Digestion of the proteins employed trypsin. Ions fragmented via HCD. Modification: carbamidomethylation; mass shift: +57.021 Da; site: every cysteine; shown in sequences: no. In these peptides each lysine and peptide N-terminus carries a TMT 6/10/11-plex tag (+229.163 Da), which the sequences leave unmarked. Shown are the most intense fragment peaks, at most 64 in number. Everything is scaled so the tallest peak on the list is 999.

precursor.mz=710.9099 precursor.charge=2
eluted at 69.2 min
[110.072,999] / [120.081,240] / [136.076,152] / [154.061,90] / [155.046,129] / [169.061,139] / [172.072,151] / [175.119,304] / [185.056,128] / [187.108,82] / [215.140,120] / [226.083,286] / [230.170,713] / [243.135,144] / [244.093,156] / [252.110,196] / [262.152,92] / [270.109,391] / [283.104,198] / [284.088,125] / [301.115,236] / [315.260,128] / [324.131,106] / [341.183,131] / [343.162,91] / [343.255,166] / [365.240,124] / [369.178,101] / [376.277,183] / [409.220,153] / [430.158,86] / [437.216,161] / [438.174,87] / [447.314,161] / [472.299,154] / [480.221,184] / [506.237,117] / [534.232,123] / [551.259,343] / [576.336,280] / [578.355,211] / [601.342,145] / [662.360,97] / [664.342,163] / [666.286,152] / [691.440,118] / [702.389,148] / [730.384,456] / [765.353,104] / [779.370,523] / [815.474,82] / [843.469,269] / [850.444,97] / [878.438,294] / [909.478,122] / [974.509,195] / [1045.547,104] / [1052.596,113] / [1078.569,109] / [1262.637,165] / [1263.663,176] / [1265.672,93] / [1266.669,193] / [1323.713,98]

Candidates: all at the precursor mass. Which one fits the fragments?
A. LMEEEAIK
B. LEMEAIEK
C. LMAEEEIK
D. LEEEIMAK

Chosen: D (LEEEIMAK). Matched b and y ions per candidate: 4 for A, 5 for B, 4 for C and 12 for D.

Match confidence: 99%
Labelled peaks: whole tag (230.17) | a1 (315.26) | b1 (343.26) | y1 (376.28) | y2 (447.31) | b2 (472.30) | y3 (578.36) | b3 (601.34) | y4 (691.44) | a4 (702.39) | b4 (730.38) | a5 (815.47) | b5 (843.47) | b6 (974.51) | b7 (1045.55) | y7 (1078.57)